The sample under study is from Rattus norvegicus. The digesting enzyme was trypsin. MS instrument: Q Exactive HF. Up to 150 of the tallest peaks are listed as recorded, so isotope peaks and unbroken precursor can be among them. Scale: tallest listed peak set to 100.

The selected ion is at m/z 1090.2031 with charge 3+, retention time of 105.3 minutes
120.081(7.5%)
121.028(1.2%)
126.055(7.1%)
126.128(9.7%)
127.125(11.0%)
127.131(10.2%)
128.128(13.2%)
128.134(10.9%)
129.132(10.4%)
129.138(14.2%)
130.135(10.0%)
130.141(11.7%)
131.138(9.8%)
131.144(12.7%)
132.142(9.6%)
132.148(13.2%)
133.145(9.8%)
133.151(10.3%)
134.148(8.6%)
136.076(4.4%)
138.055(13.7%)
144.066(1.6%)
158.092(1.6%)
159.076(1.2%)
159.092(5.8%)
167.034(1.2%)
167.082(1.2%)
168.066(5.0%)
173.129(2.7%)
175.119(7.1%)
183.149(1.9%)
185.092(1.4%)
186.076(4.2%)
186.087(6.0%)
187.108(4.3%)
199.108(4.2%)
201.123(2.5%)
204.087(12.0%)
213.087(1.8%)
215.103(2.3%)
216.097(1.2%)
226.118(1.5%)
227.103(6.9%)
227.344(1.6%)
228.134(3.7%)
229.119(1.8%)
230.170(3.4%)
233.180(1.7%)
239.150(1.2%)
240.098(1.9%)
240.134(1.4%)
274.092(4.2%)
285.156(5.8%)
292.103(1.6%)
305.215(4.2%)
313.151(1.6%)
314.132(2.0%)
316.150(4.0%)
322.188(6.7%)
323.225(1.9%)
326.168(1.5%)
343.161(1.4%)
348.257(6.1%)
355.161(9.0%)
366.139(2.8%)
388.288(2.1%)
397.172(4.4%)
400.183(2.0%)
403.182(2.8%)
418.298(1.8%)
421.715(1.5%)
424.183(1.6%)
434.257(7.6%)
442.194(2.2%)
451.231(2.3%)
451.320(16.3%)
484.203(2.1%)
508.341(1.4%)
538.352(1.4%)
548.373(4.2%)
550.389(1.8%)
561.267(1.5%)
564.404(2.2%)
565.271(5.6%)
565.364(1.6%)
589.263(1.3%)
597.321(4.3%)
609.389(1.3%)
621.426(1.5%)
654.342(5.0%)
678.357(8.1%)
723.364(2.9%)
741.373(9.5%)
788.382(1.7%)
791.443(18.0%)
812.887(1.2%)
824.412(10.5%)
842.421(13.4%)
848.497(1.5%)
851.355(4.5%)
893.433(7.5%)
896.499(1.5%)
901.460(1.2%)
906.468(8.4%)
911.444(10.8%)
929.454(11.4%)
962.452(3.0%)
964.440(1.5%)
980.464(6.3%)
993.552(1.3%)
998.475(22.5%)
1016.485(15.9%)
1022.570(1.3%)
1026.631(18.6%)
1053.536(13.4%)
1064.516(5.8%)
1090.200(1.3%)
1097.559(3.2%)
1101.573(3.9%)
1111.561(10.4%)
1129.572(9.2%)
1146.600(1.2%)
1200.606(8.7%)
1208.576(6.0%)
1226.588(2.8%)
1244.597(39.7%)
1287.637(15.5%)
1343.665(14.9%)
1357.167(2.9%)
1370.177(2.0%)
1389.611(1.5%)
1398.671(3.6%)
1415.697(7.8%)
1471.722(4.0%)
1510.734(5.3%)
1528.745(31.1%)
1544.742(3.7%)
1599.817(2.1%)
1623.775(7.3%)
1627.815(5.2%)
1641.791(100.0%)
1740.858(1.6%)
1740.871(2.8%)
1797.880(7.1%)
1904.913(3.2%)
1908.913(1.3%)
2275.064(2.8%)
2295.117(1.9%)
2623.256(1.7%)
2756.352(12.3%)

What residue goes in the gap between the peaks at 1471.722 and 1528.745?
Subtraction gives 57.023, which matches the residue mass of glycine (G) (57.021).

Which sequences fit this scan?
1. (tmtpro)-EYGSTSSIDVQGVPEQSFFDILNEFR | firm

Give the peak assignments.
immonium F at 120.081 | tag reporter at 126.128 | tag reporter at 127.125 | tag reporter at 127.131 | tag reporter at 128.128 | tag reporter at 128.134 | tag reporter at 129.132 | tag reporter at 129.138 | tag reporter at 130.135 | tag reporter at 130.141 | tag reporter at 131.138 | tag reporter at 131.144 | tag reporter at 132.142 | tag reporter at 132.148 | tag reporter at 133.145 | tag reporter at 133.151 | tag reporter at 134.148 | immonium Y at 136.076 | y1-NH3 at 158.092 | int. SI-CO at 173.129 | y1 at 175.119 | int. QG at 186.087 | int. DV-CO at 187.108 | int. PE-CO at 199.108 | int. SI at 201.123 | int. DV at 215.103 | int. QS at 216.097 | y3 2+ at 226.118 | int. PE at 227.103 | int. VQ at 228.134 | int. ID at 229.119 | int. VQG at 285.156 | cleaved tag at 305.215 | int. SID at 316.150 | y2 at 322.188 | int. DVQ at 343.161 | int. PEQ at 355.161 | int. DVQG at 400.183 | int. SSID at 403.182 | b1 at 434.257 | int. PEQS at 442.194 | y3 at 451.231 | y4 at 565.271 | int. PEQSF at 589.263 | b2 at 597.321 | b3 at 654.342 | y5 at 678.357 | b4-H2O at 723.364 | b4 at 741.373 | y6 at 791.443 | y13-NH3 2+ at 812.887 | b5-H2O at 824.412 | b5 at 842.421 | a6 at 901.460 | y7 at 906.468 | b6-H2O at 911.444 | b6 at 929.454 | b7-H2O at 998.475 | b7 at 1016.485 | y8 at 1053.536 | precursor 3+ at 1090.200 | a8 at 1101.573 | b8-H2O at 1111.561 | b8 at 1129.572 | y9 at 1200.606 | b9-H2O at 1226.588 | b9 at 1244.597 | y10 at 1287.637 | b10 at 1343.665 | y11-NH3 at 1398.671 | y11 at 1415.697 | b11 at 1471.722 | b12-H2O at 1510.734 | b12 at 1528.745 | y12 at 1544.742 | a13 at 1599.817 | y13-H2O at 1623.775 | b13 at 1627.815 | y13 at 1641.791 | y14 at 1740.858 | y15 at 1797.880 | y16-NH3 at 1908.913

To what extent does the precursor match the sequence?
Error in ppm: -0.7 (calculated m/z 1090.2038).

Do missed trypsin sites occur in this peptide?
No, none.

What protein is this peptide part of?
Signal-induced proliferation-associated 1 like 3 (Sipa1l3, F1LYG2), residues 195 to 220.